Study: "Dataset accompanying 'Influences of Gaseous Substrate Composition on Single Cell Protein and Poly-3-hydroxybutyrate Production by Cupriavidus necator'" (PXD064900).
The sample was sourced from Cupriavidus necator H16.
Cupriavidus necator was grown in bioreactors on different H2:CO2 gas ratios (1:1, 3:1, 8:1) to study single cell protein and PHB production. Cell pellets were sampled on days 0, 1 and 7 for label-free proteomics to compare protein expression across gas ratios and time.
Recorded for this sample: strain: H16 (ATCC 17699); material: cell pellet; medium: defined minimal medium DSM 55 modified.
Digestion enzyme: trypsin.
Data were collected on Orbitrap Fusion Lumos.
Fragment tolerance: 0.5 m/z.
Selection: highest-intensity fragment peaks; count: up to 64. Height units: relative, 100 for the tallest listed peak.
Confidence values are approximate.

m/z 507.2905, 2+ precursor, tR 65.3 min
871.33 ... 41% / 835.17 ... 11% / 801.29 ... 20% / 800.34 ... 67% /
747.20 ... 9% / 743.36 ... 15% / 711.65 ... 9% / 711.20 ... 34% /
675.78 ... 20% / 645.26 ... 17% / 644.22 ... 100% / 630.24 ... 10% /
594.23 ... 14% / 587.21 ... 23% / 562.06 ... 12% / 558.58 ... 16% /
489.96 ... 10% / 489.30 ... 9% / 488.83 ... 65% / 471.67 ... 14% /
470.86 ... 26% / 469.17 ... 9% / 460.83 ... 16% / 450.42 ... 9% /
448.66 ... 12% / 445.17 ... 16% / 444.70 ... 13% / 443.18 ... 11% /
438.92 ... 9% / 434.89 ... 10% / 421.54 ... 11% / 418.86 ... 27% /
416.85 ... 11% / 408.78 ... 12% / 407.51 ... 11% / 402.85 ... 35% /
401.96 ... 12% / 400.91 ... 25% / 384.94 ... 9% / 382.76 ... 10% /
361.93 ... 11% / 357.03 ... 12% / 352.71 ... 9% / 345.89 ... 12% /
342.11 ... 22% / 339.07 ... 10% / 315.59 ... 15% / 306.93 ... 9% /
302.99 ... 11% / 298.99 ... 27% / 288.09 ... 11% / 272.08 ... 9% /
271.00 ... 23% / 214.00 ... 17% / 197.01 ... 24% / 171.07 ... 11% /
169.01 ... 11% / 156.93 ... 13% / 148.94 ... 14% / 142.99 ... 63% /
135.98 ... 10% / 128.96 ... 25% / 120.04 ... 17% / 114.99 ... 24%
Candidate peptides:
* AAAGVGEGLIR - high
Modified residues: none
Molecular formula: C43H76N14O14
Theoretical neutral mass: 1012.5665 Da
Intensity explained: 35%
Cleavages seen: 6 of 10
Protein's organism: Cupriavidus necator
Residues whose order the peaks leave open: E7-L9, I10-R11
Peak assignments:
mz,ion
114.99,a2+
142.99,b2+
214.00,b3+
271.00,b4+
288.09,y2+
587.21,y5+
644.22,y6+
645.26,y6+ 13C
743.36,y7+
800.34,y8+
801.29,y8+ 13C
871.33,y9+